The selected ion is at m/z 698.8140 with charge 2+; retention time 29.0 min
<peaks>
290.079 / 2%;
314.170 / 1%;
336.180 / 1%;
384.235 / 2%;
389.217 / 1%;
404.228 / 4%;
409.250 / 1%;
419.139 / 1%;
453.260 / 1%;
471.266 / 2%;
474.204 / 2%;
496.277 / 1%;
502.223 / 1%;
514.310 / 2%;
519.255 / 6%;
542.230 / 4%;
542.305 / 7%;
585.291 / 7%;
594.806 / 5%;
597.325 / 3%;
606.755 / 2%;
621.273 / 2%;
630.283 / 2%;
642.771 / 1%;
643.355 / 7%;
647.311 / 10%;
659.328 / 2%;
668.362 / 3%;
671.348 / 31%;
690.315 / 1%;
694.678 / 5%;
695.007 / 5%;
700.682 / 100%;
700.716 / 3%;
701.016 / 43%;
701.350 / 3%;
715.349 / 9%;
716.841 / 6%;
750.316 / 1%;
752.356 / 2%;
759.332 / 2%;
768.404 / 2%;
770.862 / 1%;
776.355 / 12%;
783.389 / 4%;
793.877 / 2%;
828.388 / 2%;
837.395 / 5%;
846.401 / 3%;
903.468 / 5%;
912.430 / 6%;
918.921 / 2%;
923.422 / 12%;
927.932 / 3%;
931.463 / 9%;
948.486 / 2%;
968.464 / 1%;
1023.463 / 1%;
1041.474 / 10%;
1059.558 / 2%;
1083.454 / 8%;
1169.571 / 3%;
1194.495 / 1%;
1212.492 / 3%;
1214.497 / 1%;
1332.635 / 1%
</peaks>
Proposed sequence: LAEC(+57.02)FEQDTQR
Confidence: near certain
PTMs: carbamidomethylation on C4 | Precursor error: +3.3 ppm | Share of listed intensity explained: 19% | Bond coverage: 7 of 10 | Neutral mass: 1395.613 Da
Annotated peaks: y7 923.422 | y6 776.355 | y5 647.311 | y8 1083.454 | y4 519.255 | y3 404.228 | y8²⁺ 542.230 | y9 1212.492 | b4 474.204 | y6-NH3 759.332 | y5-NH3 630.283 | y9²⁺ 606.755 | b5 621.273 | b6 750.316 | y4-NH3 502.223 | b3 314.170 | y9-H2O 1194.495

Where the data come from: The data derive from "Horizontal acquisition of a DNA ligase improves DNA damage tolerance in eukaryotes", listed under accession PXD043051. The biological source of the sample is Adineta vaga. Recorded for this sample: material: whole animal soluble protein extract. Proteolysis: trypsin. The mass spectrometer was timsTOF Pro.